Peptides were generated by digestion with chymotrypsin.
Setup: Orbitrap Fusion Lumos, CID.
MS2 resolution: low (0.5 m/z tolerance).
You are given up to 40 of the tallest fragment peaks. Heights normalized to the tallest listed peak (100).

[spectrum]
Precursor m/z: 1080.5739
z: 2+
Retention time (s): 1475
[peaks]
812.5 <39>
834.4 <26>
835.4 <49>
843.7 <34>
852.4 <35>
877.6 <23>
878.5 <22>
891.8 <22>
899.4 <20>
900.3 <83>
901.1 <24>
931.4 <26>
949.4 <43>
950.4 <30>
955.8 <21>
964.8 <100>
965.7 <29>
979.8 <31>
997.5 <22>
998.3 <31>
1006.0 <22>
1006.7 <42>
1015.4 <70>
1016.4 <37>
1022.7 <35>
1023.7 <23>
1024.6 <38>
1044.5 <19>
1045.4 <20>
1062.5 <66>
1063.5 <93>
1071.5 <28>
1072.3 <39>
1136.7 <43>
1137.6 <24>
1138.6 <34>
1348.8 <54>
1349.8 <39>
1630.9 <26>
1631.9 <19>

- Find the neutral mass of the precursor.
  2159.133 Da, calculated as (m/z − 1.00728) × 2.

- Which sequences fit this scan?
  {"MAAKKHLEINPDHSIIETL": "99%"}

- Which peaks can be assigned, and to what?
  812.5 y7, 1024.6 y9, 1138.6 y10, 1630.9 y14, 979.8 y17 2+, 1022.7 b9, 1136.7 b10, 1348.8 b12, 843.7 b15 2+, 900.3 b16 2+, 964.8 b17 2+, 1015.4 y18 2+ or b18 2+, 1071.5 precursor-H2O 2+, 1023.7 b9 M+1, 1137.6 b10 M+1, 1349.8 b12 M+1, 1631.9 y14 M+1

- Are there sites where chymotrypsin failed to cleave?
  1, on the C-terminal side of L7.

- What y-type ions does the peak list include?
  y7, y9, y10, y14 and y17.